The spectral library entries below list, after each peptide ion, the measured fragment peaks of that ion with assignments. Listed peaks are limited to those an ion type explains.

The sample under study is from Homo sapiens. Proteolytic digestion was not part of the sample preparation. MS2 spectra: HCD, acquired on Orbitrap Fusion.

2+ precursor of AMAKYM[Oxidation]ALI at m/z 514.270
(84.0804, 13) <Imm-K-NH3>,(86.0961, 100) <Imm-L/I>,(132.1016, 29) <y1>,(136.0754, 7) <Imm-Y>,(157.1332, 6) <int AL-CO>,(175.0897, 26) <a2>,(185.1282, 5) <int AL>,(200.1394, 6) <int AK>,(203.0847, 19) <b2>,(245.1859, 6) <y2>
(311.1059, 6) <int YM[Oxidation]>,(356.6613, 4) <b6++>,(382.1431, 6) <int YM[Oxidation]A>,(392.1800, 9) <b7++>,(448.7220, 30) <b8++>,(505.2599, 5) <prec-H2O++>,(510.2392, 10) <int AKYM[Oxidation]>,(712.3149, 9) <b6>,(719.3538, 7) <b7-CH4SO>,(783.3524, 48) <b7>
(825.4538, 20) <y7>,(896.4365, 28) <b8>
Reliability: 99%

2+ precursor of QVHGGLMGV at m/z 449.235
(86.0963, 100) <Imm-L/I>,(104.0527, 14) <Imm-M>,(110.0712, 19) <Imm-H>,(118.0861, 26) <y1>,(175.1077, 49) <y2>,(195.0877, 5) <int HG>,(252.1093, 7) <int HGG>,(306.1485, 8) <y3>,(337.1984, 6) <a3>,(365.1932, 12) <b3>
(390.6950, 7) <b8++>,(405.1885, 6) <b4-NH3>,(440.2291, 16) <prec-H2O++>,(461.2261, 5) <b5-H2O>,(462.2100, 11) <b5-NH3>,(479.2360, 6) <b5>,(564.3254, 5) <a6>,(574.3102, 6) <b6-H2O>,(575.2950, 9) <b6-NH3>,(592.3207, 21) <b6>
(705.3479, 5) <b7-H2O>,(706.3364, 9) <b7-NH3>,(723.3605, 35) <b7>,(780.3816, 17) <b8>
Reliability: 99%

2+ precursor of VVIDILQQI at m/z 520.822
(84.0442, 21) <Imm-Q-NH3>,(86.0962, 100) <Imm-L/I>,(101.0708, 20) <Imm-Q>,(132.1018, 28) <y1>,(171.1493, 33) <a2>,(199.1444, 30) <b2>,(242.1503, 24) <y2-H2O>,(243.1344, 18) <y2-NH3>,(260.1611, 18) <y2>,(328.1876, 9) <int VID>
(342.2031, 13) <int IDI>,(427.2569, 18) <b4>,(501.3044, 11) <y4>,(540.3419, 28) <b5>,(653.4269, 15) <b6>,(781.4818, 15) <b7>,(842.5014, 12) <y7>,(909.5394, 17) <b8>
Reliability: 99%

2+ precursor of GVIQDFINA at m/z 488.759
(86.0964, 100) <Imm-L/I>,(87.0552, 17) <Imm-N>,(90.0549, 11) <y1>,(120.0808, 20) <Imm-F>,(129.1022, 32) <a2>,(157.0972, 13) <b2>,(186.0874, 5) <y2-H2O>,(187.0715, 20) <y2-NH3>,(204.0980, 37) <y2>,(228.1346, 4) <int IN>
(235.1079, 6) <int DF-CO>,(242.1502, 14) <int IQ>,(244.0931, 12) <int QD>,(263.1029, 8) <int DF>,(270.1815, 13) <b3>,(300.1557, 5) <y3-NH3>,(317.1822, 6) <y3>,(357.1772, 16) <int IQD>,(376.1869, 4) <int DFI>,(391.1618, 7) <int QDF>
(398.2403, 7) <b4>,(504.2454, 8) <int IQDF>,(513.2675, 6) <b5>,(579.2781, 5) <y5>,(643.3096, 4) <b6-NH3>,(660.3352, 23) <b6>,(707.3353, 6) <y6>,(773.4187, 23) <b7>,(820.4186, 4) <y7>,(887.4617, 7) <b8>
Reliability: 99%